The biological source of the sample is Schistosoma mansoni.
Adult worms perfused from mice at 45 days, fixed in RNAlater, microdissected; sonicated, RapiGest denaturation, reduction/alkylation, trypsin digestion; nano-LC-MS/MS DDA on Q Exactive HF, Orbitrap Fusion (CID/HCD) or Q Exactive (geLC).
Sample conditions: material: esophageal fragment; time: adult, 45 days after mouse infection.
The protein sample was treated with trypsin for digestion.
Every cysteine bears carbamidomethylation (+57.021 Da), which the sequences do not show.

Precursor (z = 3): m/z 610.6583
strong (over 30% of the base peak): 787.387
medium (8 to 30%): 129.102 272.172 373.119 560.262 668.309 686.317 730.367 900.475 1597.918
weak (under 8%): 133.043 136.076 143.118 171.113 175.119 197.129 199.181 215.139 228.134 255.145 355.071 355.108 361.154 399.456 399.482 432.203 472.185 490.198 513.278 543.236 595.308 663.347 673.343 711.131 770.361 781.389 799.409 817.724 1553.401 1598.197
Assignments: 175.119: y1 | 272.172: y2 | 432.203: y3 | 560.262: y4 | 673.343: y5 | 730.367: y6 | 787.387: y7 | 900.475: y8 | 490.198: b4 | 255.145: y2-17 | 543.236: y4-17 | 770.361: y7-17 | 373.119: b3-18 | 472.185: b4-18 | 686.317: b6-18 | 799.409: b7-18 | 143.118: int(LG-28) | 171.113: int(LG) | 197.129: int(IT-18) | 215.139: int(IT) | 228.134: int(LGG) | 361.154: int(TCV) | 133.043: imm C(cam)
Ranking:
- ETCVITLLLGGIQCPR [almost certain]
Modifications: only the fixed ones
Formula: C78H136N22O24S2
Calculated mass: 1828.9539 Da
Precursor mass error: -0.5 ppm
Explained intensity: 74%
Bond coverage: 9 of 15
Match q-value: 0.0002
Source protein: Staphylococcal nuclease domain-containing protein (A0A5K4F452)
Order taken from the database: E1-V4, I5-L8